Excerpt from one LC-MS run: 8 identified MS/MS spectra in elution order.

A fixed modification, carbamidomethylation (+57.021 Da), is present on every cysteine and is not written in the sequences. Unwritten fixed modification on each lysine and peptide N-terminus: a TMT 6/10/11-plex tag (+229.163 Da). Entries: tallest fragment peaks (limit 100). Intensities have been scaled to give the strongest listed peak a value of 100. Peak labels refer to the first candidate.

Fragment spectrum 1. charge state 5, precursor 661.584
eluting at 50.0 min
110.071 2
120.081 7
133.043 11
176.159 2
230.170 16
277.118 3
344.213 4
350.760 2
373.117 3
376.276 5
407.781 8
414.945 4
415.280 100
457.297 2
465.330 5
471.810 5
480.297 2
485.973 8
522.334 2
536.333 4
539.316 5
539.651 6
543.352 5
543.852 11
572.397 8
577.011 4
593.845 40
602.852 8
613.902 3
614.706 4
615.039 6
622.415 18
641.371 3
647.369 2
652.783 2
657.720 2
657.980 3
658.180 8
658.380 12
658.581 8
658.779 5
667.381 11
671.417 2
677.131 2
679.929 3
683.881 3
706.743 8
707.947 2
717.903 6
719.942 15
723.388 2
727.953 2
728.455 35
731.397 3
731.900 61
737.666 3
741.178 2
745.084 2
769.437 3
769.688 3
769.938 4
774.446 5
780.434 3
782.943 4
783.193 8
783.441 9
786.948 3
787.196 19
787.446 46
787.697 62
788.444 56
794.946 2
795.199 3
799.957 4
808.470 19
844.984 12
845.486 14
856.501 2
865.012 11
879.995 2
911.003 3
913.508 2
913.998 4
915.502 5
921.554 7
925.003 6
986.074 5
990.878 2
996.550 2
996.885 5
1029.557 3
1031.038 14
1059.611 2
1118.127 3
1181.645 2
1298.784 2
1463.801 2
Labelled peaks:
376.276 y1
572.397 y3
465.330 y4²⁺
622.415 y7²⁺
415.280 y7³⁺
679.929 y8²⁺
728.455 y9²⁺
485.973 y9³⁺
808.470 y10²⁺
539.316 y10³⁺
865.012 y11²⁺
577.011 y11³⁺
921.554 y12²⁺
614.706 y12³⁺
986.074 y13²⁺
657.720 y13³⁺
1059.611 y14²⁺
706.743 y14³⁺
745.084 y15³⁺
1181.645 y16²⁺
344.213 b1
457.297 b2
407.781 b3²⁺
471.810 b4²⁺
536.333 b5²⁺
593.845 b6²⁺
667.381 b7²⁺
731.900 b8²⁺
788.444 b9²⁺
844.984 b10²⁺
925.003 b11²⁺
1031.038 b13²⁺
613.902 y7-NH3²⁺
671.417 y8-NH3²⁺
719.942 y9-NH3²⁺
799.957 y10-NH3²⁺
856.501 y11-NH3²⁺
658.380 b7-H2O²⁺
723.388 b8-NH3²⁺
657.980 parent-H2O⁵⁺
658.180 parent-NH3⁵⁺
277.118 int(FE)
373.117 int(CPD)
120.081 immonium F
133.043 immonium C(cam)
230.170 whole tag
539.651 y10³⁺+i
615.039 y12³⁺+i
845.486 b10²⁺+i
Peptide: NLKQEDFELLCPDGTRKPVK
Confidence: confident
Not ruled out: none
Mods: only the fixed ones; Molecular formula: C136[13C]16H251N33[15N]4O41S; Calculated monoisotopic mass: 3302.8832 Da

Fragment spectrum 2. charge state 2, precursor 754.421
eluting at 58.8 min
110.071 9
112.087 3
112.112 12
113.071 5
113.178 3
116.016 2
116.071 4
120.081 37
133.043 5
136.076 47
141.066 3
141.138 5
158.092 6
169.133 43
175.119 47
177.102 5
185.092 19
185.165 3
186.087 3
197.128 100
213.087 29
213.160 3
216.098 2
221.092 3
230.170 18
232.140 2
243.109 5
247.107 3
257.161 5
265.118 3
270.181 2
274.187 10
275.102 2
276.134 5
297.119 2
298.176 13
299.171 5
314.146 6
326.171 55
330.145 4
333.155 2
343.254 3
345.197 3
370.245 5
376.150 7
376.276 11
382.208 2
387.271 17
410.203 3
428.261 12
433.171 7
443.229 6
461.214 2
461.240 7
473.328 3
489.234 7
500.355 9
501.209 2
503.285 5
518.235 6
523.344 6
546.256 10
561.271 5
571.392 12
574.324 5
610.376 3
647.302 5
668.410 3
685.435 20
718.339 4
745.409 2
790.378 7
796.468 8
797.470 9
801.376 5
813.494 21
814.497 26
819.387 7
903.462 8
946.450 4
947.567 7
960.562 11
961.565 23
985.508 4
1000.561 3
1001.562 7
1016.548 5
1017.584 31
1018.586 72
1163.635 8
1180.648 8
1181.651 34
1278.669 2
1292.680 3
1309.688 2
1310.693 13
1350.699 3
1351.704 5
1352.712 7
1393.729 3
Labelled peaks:
175.119 y1
232.140 y2
947.567 y9
345.197 b1
561.271 b3
790.378 b6
903.462 b7
1016.548 b8
158.092 y1-NH3
745.409 parent-H2O²⁺
112.087 immonium R-NH3
120.081 immonium F
230.170 whole tag
Peptide: DTDTGALLFIGR
Confidence: fairly confident
Not ruled out: none
Mods: only the fixed ones; Molecular formula: C64[13C]4H111N16[15N]O21; Calculated monoisotopic mass: 1506.8245 Da; From protein: Pigment epithelium-derived factor (Serpinf1, P97298); Protein's organism: Mus musculus

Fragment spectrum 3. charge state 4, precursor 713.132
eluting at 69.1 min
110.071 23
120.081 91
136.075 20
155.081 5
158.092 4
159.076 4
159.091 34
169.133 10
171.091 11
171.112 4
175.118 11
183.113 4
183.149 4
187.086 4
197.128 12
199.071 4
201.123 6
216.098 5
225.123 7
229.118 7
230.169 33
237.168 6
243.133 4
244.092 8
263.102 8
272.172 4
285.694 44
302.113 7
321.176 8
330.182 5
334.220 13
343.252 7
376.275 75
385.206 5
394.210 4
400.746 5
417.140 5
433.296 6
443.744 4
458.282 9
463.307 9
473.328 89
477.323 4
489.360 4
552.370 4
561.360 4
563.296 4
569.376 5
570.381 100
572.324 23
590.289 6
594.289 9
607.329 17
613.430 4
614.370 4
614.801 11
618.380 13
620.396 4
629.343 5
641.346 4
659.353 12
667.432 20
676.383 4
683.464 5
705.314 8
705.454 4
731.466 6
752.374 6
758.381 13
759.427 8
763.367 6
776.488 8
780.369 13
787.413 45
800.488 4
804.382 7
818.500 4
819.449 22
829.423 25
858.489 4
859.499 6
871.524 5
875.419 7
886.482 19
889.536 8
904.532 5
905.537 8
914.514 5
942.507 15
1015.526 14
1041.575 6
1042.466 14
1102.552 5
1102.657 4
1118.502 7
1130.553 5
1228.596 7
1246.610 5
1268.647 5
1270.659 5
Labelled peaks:
376.275 y1
473.328 y2
237.168 y2²⁺
570.381 y3
285.694 y3²⁺
667.432 y4
334.220 y4²⁺
458.282 y6²⁺
572.324 b3
629.343 b4
758.381 b5
829.423 b6
942.507 b7
1041.575 b8
552.370 y3-H2O
914.514 a7
169.133 int(PV-CO)
197.128 int(PV)
201.123 int(ID-CO)
216.098 int(NE-CO)
229.118 int(ID)
244.092 int(NE)
120.081 immonium F
136.075 immonium Y
230.169 whole tag
Peptide: NIDGEALVGNESFYPVFTPPPK
Confidence: confident
Not ruled out: none
Mods: only the fixed ones; Molecular formula: C127[13C]8H203N27[15N]2O38; Calculated monoisotopic mass: 2848.5053 Da; From protein: AMP deaminase 1 (Ampd1, Q3V1D3); Protein's organism: Mus musculus

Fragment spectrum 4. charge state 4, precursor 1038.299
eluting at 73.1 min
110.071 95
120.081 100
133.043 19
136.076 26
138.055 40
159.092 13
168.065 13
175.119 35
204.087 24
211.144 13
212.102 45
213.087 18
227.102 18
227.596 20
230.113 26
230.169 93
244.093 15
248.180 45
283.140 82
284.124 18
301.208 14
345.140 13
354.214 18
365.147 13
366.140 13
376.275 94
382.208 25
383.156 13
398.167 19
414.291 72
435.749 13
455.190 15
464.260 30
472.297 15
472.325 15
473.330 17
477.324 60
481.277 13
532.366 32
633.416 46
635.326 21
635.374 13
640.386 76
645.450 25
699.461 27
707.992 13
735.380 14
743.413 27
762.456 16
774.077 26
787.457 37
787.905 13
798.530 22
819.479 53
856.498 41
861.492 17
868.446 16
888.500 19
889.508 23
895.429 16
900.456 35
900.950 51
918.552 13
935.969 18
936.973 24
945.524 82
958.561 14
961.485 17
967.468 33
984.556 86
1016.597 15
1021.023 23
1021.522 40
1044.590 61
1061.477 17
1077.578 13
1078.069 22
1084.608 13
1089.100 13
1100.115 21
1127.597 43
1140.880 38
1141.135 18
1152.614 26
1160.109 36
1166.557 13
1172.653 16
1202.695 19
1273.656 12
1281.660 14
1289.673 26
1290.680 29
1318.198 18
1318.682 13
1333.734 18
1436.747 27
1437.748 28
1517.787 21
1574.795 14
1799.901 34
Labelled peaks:
175.119 y1
635.326 y5
861.492 y7
1152.614 y9
1289.673 y10
1436.747 y11
1799.901 y14
900.456 y14²⁺
935.969 y15²⁺
1021.023 y17²⁺
1077.578 y18²⁺
301.208 b1
414.291 b2
640.386 b4
787.457 b5
888.500 b6
945.524 b7
1044.590 b8
1172.653 b9
1016.597 a8
283.140 int(PNA)
345.140 int(TQD)
382.208 int(PNAV)
398.167 int(DPNA)
455.190 int(QDPN)
481.277 int(PNAVV)
110.071 immonium H
120.081 immonium F
136.076 immonium Y
230.169 whole tag
900.950 y14²⁺+i
1021.522 y17²⁺+i
1290.680 y10+i
1437.748 y11+i
Peptide: ALPEFTGVQTQDPNAVVIGLAPEHFHYQLLNQAFR
Confidence: confident
Not ruled out: none
Mods: only the fixed ones; Molecular formula: C188[13C]4H290N49[15N]O53; Calculated monoisotopic mass: 4149.1639 Da; From protein: Haloacid dehalogenase-like hydrolase domain-containing protein 2 (Hdhd2, Q3UGR5); Protein's organism: Mus musculus

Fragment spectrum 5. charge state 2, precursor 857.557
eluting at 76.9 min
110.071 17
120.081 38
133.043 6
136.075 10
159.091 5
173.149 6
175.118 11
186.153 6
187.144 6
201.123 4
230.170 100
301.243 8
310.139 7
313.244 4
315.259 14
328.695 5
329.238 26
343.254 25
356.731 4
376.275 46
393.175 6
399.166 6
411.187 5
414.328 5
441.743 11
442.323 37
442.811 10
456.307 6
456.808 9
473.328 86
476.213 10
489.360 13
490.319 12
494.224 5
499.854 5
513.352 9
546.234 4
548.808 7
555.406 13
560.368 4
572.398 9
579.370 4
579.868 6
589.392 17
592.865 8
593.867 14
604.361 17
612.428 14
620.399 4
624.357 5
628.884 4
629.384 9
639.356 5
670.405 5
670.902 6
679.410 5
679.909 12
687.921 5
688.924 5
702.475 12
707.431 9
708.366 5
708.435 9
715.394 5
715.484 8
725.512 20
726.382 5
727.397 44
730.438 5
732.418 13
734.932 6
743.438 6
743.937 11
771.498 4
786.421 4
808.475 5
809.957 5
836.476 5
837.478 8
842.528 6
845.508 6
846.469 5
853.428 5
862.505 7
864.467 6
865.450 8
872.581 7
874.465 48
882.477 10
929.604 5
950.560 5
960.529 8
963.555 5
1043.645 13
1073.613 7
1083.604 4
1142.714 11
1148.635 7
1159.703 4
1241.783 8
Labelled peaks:
376.275 y1
473.328 y2
572.398 y3
842.528 y6
1159.703 y9
343.254 b1
442.323 b2
555.406 b3
612.428 b4
725.512 b5
872.581 b6
929.604 b7
1043.645 b8
1142.714 b9
1241.783 b10
315.259 a1
414.328 a2
120.081 immonium F
230.170 whole tag
Peptide: IVIGLFGNVVPK
Confidence: confident
Not ruled out: none
Mods: only the fixed ones; Molecular formula: C77[13C]8H142N16[15N]2O18; Calculated monoisotopic mass: 1713.0959 Da; From protein: Peptidyl-prolyl cis-trans isomerase C (Ppic, P30412); Protein's organism: Mus musculus

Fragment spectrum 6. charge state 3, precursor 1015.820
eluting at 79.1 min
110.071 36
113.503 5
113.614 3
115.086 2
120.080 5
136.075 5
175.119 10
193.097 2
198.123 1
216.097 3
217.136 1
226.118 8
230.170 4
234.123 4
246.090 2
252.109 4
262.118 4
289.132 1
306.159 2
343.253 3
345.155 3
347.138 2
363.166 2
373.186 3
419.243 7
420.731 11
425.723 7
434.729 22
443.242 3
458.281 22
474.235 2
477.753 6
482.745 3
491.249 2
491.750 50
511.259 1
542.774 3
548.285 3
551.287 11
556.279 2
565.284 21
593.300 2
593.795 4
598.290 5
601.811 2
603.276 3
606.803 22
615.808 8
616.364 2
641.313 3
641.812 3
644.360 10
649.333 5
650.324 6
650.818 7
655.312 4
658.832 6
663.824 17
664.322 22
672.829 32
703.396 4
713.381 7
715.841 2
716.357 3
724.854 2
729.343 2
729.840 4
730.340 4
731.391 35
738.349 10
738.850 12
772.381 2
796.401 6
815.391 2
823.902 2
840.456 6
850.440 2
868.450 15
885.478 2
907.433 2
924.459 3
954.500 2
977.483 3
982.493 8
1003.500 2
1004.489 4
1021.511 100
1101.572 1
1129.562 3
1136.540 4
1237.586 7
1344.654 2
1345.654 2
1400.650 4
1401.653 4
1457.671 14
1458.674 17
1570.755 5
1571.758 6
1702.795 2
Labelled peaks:
175.119 y1
306.159 y2
419.243 y3
548.285 y4
649.333 y5
796.401 y6
924.459 y7
1021.511 y8
511.259 y8²⁺
1136.540 y9
1237.586 y10
1400.650 y11
1457.671 y12
729.343 y12²⁺
1570.755 y13
343.253 b1
458.281 b2
644.360 b3
731.391 b4
868.450 b5
434.729 b5²⁺
982.493 b6
491.750 b6²⁺
1129.562 b7
565.284 b7²⁺
615.808 b8²⁺
1344.654 b9
672.829 b9²⁺
738.349 b10²⁺
289.132 y2-NH3
907.433 y7-NH3
1003.500 y8-H2O
1004.489 y8-NH3
713.381 b4-H2O
850.440 b5-H2O
425.723 b5-H2O²⁺
482.745 b6-H2O²⁺
556.279 b7-H2O²⁺
606.803 b8-H2O²⁺
663.824 b9-H2O²⁺
664.322 b9-NH3²⁺
1458.674 b10-NH3
729.840 b10-NH3²⁺
1571.758 b11-NH3
616.364 a3
703.396 a4
840.456 a5
954.500 a6
1101.572 a7
198.123 int(PQ-CO)
216.097 int(TN)
226.118 int(PQ)
234.123 int(NF-CO)
246.090 int(NM)
252.109 int(HN)
262.118 int(NF)
345.155 int(NFT-H2O)
347.138 int(TNM)
363.166 int(NFT)
373.186 int(PQF)
474.235 int(PQFT)
491.249 int(FTEL)
603.276 int(PQFTE)
716.357 int(PQFTEL)
110.071 immonium H
120.080 immonium F
136.075 immonium Y
230.170 whole tag
730.340 b10-NH3²⁺+i
738.850 b10²⁺+i
1345.654 b9+i
1401.653 y11+i
Peptide: LDWSHNFTNMLGYTDPQFTELMR
Confidence: confident
Not ruled out: none
Mods: only the fixed ones; Molecular formula: C134[13C]4H202N33[15N]O40S2; Calculated monoisotopic mass: 3044.4364 Da

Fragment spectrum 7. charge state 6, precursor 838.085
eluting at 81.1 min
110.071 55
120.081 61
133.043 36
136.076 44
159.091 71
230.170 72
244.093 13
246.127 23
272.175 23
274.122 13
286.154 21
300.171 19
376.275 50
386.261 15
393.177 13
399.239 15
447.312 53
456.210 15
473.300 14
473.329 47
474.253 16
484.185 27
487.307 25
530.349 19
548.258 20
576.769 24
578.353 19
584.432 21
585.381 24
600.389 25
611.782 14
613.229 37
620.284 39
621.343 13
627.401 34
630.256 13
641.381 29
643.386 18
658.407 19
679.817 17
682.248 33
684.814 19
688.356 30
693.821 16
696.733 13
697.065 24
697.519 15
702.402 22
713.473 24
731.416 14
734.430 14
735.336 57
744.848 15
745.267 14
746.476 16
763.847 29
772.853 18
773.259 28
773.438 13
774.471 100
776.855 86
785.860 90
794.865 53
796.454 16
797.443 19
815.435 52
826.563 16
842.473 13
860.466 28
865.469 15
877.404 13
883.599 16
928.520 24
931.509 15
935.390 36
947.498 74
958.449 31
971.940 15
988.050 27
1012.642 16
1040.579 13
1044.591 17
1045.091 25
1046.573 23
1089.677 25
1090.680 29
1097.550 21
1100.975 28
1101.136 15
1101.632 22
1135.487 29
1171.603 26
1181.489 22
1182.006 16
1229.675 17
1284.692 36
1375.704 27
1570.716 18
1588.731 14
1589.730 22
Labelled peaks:
376.275 y1
447.312 y2
578.353 y3
958.449 b5
548.258 b6²⁺
576.769 b7²⁺
620.284 b8²⁺
693.821 b9²⁺
1588.731 b11
794.865 b11²⁺
971.940 b14²⁺
1100.975 b16²⁺
1375.704 y11-CH4SO
684.814 b9-H2O²⁺
735.336 b10-H2O²⁺
1570.716 b11-H2O
785.860 b11-H2O²⁺
393.177 int(GSFT)
399.239 int(IVW)
484.185 int(PPCE)
584.432 int(LLK)
600.389 int(LKE)
613.229 int(PPCEE)
697.519 int(LLLK)
713.473 int(LLKE)
773.259 int(PPCEEC)
110.071 immonium H
120.081 immonium F
133.043 immonium C(cam)
136.076 immonium Y
159.091 immonium W
230.170 whole tag
1589.730 b11+i
Peptide: DYWTYHGSFTTPPCEECIVWLLLKEPM[Oxidation]TVSSDQMAK
Confidence: fairly confident
Not ruled out: none
Mods: oxidation on M27; Molecular formula: C218[13C]12H347N48[15N]3O66S4; Calculated monoisotopic mass: 5022.4561 Da; From protein: Carbonic anhydrase 3 (Ca3, P16015); Protein's organism: Mus musculus
Looks chimeric with: VGIGAFPTEQINEIGDLLQNR, 3+, precursor 838.46. Ions: b2 386.261, b5 627.401, y5 643.386, b6 774.471, y7 815.435, y8 928.520, y10 1171.603, b10 1229.675, y11 1284.692

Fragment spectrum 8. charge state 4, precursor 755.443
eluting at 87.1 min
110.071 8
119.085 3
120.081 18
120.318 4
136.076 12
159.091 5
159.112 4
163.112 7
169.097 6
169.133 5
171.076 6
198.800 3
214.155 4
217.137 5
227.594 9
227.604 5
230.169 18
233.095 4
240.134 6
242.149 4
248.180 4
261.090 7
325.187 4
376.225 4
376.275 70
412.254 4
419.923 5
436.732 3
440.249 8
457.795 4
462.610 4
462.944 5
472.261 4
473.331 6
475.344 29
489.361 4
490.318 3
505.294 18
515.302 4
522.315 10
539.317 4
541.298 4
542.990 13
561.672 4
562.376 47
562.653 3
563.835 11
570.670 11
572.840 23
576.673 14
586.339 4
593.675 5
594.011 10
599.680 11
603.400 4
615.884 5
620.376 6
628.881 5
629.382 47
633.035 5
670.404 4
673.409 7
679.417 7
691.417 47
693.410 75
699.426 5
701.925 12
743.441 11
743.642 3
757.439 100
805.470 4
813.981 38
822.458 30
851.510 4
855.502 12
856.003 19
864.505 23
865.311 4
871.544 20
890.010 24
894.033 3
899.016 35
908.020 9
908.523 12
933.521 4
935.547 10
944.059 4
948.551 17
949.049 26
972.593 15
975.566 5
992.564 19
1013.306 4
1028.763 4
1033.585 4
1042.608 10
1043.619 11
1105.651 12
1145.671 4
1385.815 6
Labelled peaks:
376.275 y1
475.344 y2
562.376 y3
691.417 y4
822.458 y5
935.547 y6
992.564 y7
1105.651 y8
457.795 b4²⁺
1043.619 b5
522.315 b5²⁺
572.840 b6²⁺
629.382 b7²⁺
1385.815 b8
693.410 b8²⁺
757.439 b9²⁺
813.981 b10²⁺
864.505 b11²⁺
908.020 b12²⁺
1042.608 b15²⁺
673.409 y4-H2O
563.835 b6-H2O²⁺
620.376 b7-H2O²⁺
805.470 b10-NH3²⁺
855.502 b11-H2O²⁺
899.016 b12-H2O²⁺
948.551 b13-H2O²⁺
949.049 b13-NH3²⁺
214.155 int(LQ-CO)
233.095 int(ME-CO)
242.149 int(LQ)
261.090 int(ME)
230.169 whole tag
856.003 b11-H2O²⁺+i
908.523 b12²⁺+i
Peptide: QKAQETLQQLTSVLGLMESVK
Confidence: confident
Not ruled out: none
Mods: only the fixed ones; Molecular formula: C124[13C]12H235N30[15N]3O40S; Calculated monoisotopic mass: 3017.7403 Da; From protein: Perilipin-3 (Plin3, Q9DBG5); Protein's organism: Mus musculus

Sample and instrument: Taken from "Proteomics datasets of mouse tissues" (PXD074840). Species of origin: Mus musculus. Recorded for this sample: strain: C57BL/6N; sex: male and female mixed in TMT set. Digestion protease: trypsin. Setup: Orbitrap Exploris 240, HCD.